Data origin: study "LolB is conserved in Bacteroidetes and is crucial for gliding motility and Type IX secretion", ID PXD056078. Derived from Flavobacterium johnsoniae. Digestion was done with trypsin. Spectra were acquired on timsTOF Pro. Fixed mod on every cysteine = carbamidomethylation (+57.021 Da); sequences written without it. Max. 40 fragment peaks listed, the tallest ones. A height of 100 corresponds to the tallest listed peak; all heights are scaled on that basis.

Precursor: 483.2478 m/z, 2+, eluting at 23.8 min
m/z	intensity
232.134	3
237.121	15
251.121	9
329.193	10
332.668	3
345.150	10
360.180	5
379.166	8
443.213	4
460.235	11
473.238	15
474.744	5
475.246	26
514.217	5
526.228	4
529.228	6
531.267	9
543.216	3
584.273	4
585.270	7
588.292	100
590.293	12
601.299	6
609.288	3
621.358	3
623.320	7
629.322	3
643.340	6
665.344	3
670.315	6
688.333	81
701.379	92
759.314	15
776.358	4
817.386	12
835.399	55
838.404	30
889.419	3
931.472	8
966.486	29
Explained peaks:
237.121: a(2)
329.193: y(3)
443.213: y(4)-NH3
460.235: y(4)
531.267: y(5)
588.292: y(6)
701.379: y(7)
Assignment: TYIGAMPGR
Certainty: near certain, 99%
Mods: none
Calculated mass: 964.4800 Da
Precursor error: +1.0 ppm
Share of listed intensity explained: 37%
Cleavages seen: 5 of 8
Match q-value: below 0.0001
Protein: Lon protease (lon, A5FG89)
Residues the ladder does not order: T1-Y2, P7-R9
Likely co-fragmented peptide: MFSQYYK, charge 2, m/z 483.72; its peaks: y(3) 473.238, y(4) 601.299, y(5) 688.333, y(6) 835.399